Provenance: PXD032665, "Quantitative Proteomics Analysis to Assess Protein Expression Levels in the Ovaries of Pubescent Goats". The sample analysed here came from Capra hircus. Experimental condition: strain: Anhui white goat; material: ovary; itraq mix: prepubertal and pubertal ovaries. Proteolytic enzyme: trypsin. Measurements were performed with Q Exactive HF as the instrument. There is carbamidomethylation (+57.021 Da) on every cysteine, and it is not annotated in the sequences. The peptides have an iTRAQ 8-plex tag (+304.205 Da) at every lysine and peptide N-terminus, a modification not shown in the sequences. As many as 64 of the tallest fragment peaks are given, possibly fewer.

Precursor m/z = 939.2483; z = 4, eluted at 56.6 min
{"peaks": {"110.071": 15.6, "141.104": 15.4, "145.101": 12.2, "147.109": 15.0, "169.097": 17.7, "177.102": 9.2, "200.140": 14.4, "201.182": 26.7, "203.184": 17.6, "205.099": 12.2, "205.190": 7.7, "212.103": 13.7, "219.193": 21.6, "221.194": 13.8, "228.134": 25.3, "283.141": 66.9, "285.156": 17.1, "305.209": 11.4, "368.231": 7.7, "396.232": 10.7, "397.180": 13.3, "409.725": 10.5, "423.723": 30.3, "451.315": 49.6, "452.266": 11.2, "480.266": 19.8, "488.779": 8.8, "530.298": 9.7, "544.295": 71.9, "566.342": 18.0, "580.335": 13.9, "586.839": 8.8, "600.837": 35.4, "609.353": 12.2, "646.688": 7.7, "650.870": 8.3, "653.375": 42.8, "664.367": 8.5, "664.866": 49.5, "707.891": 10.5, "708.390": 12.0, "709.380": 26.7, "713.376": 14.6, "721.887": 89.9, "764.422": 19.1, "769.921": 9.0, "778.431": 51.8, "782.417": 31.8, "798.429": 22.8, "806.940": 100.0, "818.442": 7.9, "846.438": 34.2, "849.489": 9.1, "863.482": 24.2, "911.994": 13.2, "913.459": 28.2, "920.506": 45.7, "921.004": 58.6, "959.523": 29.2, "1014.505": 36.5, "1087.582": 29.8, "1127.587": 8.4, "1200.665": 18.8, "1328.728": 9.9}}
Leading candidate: FQEHLQLQNLGINPANIGFSTLTMESDK (secure)
Calculated mass: 3752.9657 Da; Precursor mass error: -0.4 ppm; Matched intensity: 79%; Cleavages seen: 19 of 27; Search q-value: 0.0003; Precursor neutral mass: 3752.964 Da
Fragment annotation: 806.940 [b11++]; 721.887 [b9++]; 544.295 [b6++]; 283.141 [NPA internal]; 921.004 [b13++ isotope]; 778.431 [b10++]; 451.315 [y1+]; 664.866 [b8++]; 920.506 [b13++]; 653.375 [y3+]; 1014.505 [y6+]; 600.837 [b7++]; 846.438 [b4+]; 782.417 [y4+]; 423.723 [b4++]; 1087.582 [b6+]; 959.523 [b5+]; 913.459 [y5+]; 709.380 [b3+]; 228.134 [NL internal]; 863.482 [b12++]; 798.429 [b11-NH3++]; 480.266 [b5++]; 1200.665 [b7+]; 566.342 [y2+]; 169.097 [PA internal]; 285.156 [NLG internal]; 110.071 [imm. H]; 713.376 [b9-NH3++]; 200.140 [NL-CO internal]; 580.335 [b2+]; 212.103 [NP internal]; 397.180 [NPAN internal]; 911.994 [b13-NH3++]; 1328.728 [b8+]; 769.921 [b10-NH3++]; 1127.587 [y7+]; 818.442 [a4+]